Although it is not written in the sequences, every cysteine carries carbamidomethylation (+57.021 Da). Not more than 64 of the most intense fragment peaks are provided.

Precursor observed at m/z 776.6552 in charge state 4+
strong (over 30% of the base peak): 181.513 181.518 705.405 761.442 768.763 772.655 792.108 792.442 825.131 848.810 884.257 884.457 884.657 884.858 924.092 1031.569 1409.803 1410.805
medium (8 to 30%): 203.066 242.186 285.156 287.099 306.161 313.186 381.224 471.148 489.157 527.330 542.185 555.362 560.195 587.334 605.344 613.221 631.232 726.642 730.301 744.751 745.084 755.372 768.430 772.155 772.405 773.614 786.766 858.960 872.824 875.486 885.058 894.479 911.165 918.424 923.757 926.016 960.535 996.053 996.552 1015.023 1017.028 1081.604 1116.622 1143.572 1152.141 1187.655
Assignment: SDGGGDAAVAAAVAAAARPDPPVQLNPHPLAAR
Reliability: 0.90
Formula: C133H215N43O43 | Share of listed intensity explained: 59% | Bonds covered: 15 of 32 | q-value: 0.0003 | Protein match: RING-type domain-containing protein (CHLRE_16g649150v5, A0A2K3CSP6) | Organism: Chlamydomonas reinhardtii | Measured neutral mass: 3102.592 Da | Order taken from the database: S1-D2, G3-D6, A12-V13, A16-D20, P21-V23, Q24-L25, P27-H28, P29-R33
Annotated peaks:
m/z 203.066: b2
m/z 285.156: int. AAAA
m/z 287.099: int. DGGG
m/z 313.186: int. AAVA
m/z 381.224: y7++
m/z 471.148: b6-H2O
m/z 489.157: b6
m/z 527.330: y5
m/z 542.185: b7-H2O
m/z 560.195: b7
m/z 587.334: int. PHPLAA
m/z 613.221: b8-H2O
m/z 631.232: b8
m/z 705.405: y13++
m/z 730.301: b9
m/z 744.751: y22+++
m/z 745.084: y22+++ isotope
m/z 761.442: y7
m/z 768.430: y23+++
m/z 768.763: y23+++ isotope
m/z 772.155: precursor-H2O++++
m/z 772.405: precursor-NH3++++
m/z 772.655: precursor-NH3++++ isotope
m/z 792.108: y24+++
m/z 792.442: y24+++ isotope
m/z 825.131: y25+++
m/z 848.810: y26+++
m/z 875.486: y8
m/z 960.535: y18++
m/z 996.053: y19++
m/z 996.552: y19++ isotope
m/z 1031.569: y20++
m/z 1116.622: y10
m/z 1152.141: y23++
m/z 1187.655: y24++
m/z 1409.803: y13
m/z 1410.805: y13 isotope

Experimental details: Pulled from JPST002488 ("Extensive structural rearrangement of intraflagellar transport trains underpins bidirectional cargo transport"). The analysed material came from Chlamydomonas reinhardtii. Experimental condition: strain: CC-4422 (dhc1b-3, mt+); genotype: dhc1b-3 temperature-sensitive dynein-2 heavy chain mutant; material: cilia; treatment: 34 °C for 10 hours, in situ DSSO cross-linking; medium: Tris-acetate-phosphate (TAP); extract: DSSO cross-linked peptides, size exclusion chromatography fraction; fraction: SEC B2. Digested with trypsin. MS/MS acquired on Orbitrap Eclipse.